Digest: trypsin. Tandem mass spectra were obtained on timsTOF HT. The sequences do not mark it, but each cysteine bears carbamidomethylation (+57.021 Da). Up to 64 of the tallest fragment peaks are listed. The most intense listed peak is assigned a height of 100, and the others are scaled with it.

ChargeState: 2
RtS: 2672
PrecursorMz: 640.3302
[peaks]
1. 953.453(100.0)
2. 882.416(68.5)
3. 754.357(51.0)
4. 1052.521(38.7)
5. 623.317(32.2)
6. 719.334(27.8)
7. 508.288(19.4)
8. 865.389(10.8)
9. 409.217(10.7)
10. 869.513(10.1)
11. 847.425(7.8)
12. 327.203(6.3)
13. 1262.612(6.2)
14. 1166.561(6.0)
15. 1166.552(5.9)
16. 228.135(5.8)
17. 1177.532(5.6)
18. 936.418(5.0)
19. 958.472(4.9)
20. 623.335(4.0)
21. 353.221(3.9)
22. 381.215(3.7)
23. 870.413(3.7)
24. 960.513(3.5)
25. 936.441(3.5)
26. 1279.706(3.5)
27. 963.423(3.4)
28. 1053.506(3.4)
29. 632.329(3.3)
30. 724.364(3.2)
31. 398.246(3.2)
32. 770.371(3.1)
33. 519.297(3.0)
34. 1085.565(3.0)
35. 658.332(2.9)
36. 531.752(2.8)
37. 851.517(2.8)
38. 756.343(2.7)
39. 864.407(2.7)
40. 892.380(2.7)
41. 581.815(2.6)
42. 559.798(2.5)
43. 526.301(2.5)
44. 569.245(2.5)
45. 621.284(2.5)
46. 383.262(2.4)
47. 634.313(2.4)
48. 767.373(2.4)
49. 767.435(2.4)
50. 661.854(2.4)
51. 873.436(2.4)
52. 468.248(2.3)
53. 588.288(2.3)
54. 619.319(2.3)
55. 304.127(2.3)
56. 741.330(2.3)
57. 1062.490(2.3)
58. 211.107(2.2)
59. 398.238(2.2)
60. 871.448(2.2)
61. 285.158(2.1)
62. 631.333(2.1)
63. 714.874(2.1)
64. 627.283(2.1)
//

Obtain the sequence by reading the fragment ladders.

The precursor ion at m/z 640.3302 carries charge 2+, so its neutral mass is 1278.646 Da.

From a start of water plus a proton (19.018), the y ions read from the C-terminal end:
y? 409.217: +390.199 = an open gap
y? 508.288: +99.071 = V
y? 623.317: +115.029 = D
y? 754.357: +131.040 = M
y? 882.416: +128.059 = Q
y? 953.453: +71.037 = A
y? 1052.521: +99.068 = V
y? 1166.561: +114.040 = N
From the last y ion to the whole peptide (MH+): 113.09 = L/I

Here is the b series, read from the N-terminus and starting from a proton (1.007):
b2 228.135: +227.128 = a gap that fits A + R, or L/I + N, or Q + V (order open)
b3 327.203: +99.068 = V
b4 398.238: +71.035 = A
b5 526.301: +128.063 = Q
b? 871.448: +345.147 = an open gap
Subtract the last b ion from the whole peptide (MH+, less water): 390.19 = an open gap

These singly charged ions give only part of the sequence: LNVAQMDV[gap 390.199]. Leu and Ile weigh the same, so both are written L.

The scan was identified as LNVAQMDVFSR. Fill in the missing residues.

- FSR: calculated 390.202, observed 390.199
Whole peptide: calculated 1278.639 Da, measured 1278.646.

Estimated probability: 99%
Peak identities:
211.107: b2-NH3
228.135: b2
285.158: internal NVA
327.203: b3
381.215: b4-NH3
398.238: b4
409.217: y3
508.288: y4
526.301: b5
623.317: y5
754.357: y6
864.407: y7-H2O
865.389: y7-NH3
871.448: b8
882.416: y7
936.418: y8-NH3
953.453: y8
1052.521: y9
1166.561: y10